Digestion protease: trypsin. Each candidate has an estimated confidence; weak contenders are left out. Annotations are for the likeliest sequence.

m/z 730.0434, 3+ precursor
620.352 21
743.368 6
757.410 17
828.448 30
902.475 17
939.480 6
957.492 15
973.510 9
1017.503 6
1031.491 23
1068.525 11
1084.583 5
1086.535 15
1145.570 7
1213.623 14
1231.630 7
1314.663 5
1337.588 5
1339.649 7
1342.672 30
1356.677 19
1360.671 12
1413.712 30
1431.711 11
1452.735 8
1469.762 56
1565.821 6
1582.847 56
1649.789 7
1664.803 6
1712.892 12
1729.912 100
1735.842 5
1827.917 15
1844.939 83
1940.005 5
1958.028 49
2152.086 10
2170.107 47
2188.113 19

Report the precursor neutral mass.
Computed: 2187.108 Da. Method: (m/z − 1.00728) × 3.

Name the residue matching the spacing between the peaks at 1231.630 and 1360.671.
The gap amounts to 129.041; the matching residue is glutamate (E) at residue mass 129.043.

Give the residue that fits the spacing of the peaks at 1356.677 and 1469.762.
Gap: 113.085 | Match: leucine or isoleucine (L/I) | Residue mass: 113.084

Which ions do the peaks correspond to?
y5 (620.352), y6 (757.410), y7 (828.448), y8 (957.492), y9 (1086.535), y11 (1356.677), y12 (1469.762), y13 (1582.847), y14 (1729.912), y15 (1844.939), y16 (1958.028), b10 (1231.630), b11 (1360.671), b12 (1431.711), y8-H2O (939.480), y9-H2O (1068.525), y11-NH3 (1339.649), y12-NH3 (1452.735), y13-NH3 (1565.821), y14-NH3 (1712.892), y15-NH3 (1827.917), y16-H2O (1940.005), b9-H2O (1084.583), b10-H2O (1213.623), b11-H2O (1342.672), b12-H2O (1413.712), b14-H2O (1664.803), b15-H2O (1735.842), precursor (2188.113)

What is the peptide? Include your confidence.
ETIDFLLNREEAHNALFR 0.99

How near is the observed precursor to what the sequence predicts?
m/z calculated: 730.0430. Resulting error: +0.5 ppm.

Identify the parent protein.
Spore coat protein-manganese catalase (cotG, Q186C1), residues 157 to 174.

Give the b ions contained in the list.
b10, b11 and b12.

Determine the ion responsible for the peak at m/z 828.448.
The ion y7 accounts for m/z 828.448: the last 7 residues (AHNALFR), charge 1+.